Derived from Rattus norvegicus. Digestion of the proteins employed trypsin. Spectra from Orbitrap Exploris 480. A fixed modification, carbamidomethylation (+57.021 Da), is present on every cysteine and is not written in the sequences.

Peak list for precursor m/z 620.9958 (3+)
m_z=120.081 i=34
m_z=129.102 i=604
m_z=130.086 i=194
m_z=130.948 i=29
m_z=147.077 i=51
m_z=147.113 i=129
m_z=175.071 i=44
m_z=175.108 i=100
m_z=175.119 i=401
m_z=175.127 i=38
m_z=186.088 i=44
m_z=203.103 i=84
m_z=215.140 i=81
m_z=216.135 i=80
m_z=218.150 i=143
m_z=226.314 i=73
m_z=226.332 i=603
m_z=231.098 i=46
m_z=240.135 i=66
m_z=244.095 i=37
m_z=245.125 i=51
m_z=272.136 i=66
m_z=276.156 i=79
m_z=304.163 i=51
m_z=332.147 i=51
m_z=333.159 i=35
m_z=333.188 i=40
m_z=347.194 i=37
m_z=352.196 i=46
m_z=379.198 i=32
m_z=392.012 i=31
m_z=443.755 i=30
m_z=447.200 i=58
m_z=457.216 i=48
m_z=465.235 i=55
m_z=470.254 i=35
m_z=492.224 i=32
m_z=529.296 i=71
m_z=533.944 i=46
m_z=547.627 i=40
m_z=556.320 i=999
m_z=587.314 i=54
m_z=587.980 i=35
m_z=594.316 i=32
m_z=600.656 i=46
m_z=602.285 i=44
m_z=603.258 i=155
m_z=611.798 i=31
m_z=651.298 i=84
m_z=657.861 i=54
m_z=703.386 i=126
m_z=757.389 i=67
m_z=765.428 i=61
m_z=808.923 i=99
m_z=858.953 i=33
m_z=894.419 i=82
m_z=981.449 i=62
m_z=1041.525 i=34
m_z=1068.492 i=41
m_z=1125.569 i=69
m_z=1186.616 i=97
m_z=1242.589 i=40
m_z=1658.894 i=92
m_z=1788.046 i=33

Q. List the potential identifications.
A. TTESKKPEEKPKMEAK - confident

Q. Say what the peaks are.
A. y1-H2O = 129.102 | y1-NH3 = 130.086 | y2 = 218.150 | y1 = 147.113 | y6 = 703.386 | a2 = 175.108 | y10 = 1186.616 | y14 = 1658.894 | b2 = 203.103 | y13²⁺ = 765.428 | y15³⁺ = 587.314 | y11²⁺ = 657.861 | b3 = 332.147 | y6²⁺ = 352.196 | y3 = 347.194